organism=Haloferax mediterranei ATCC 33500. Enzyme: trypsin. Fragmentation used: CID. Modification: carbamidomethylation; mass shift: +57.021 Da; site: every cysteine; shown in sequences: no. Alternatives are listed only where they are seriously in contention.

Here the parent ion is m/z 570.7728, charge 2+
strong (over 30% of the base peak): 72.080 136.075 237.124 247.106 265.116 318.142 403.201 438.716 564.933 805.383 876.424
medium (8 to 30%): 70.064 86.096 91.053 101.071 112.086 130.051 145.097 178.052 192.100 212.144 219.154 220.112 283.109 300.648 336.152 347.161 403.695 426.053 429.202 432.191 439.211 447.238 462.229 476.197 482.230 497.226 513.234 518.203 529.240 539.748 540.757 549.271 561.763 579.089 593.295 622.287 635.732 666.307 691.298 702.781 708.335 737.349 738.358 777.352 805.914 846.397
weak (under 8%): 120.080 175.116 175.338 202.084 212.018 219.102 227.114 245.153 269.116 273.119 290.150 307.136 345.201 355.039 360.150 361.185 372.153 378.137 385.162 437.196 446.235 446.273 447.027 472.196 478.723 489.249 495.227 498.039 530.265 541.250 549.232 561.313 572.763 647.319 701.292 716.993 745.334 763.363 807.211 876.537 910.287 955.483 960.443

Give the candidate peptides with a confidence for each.
YTAPDFVGDR
Assignment confidence: firm, 99%

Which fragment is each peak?
175.116: y1, 290.150: y2, 347.161: y3, 446.235: y4, 593.295: y5, 708.335: y6, 805.383: y7, 403.201: y7^2, 876.424: y8, 438.716: y8^2, 265.116: b2, 336.152: b3, 273.119: y2-NH3, 429.202: y4-NH3, 691.298: y6-NH3, 960.443: y9-NH3, 247.106: b2-H2O, 318.142: b3-H2O, 237.124: a2, 561.763: p-H2O^2, 70.064: imm. P, 72.080: imm. V, 112.086: imm. R-NH3, 120.080: imm. F, 136.075: imm. Y

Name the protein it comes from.
Cation acetate symporter (ssf, I3R9Q7), residues 120 to 129.

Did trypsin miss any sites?
There are none.

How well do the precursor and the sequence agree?
m/z calculated: 570.7696. Resulting error: +5.5 ppm.

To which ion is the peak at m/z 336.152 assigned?
The peak at m/z 336.152 is b3: the first 3 residues (YTA), charge 1+.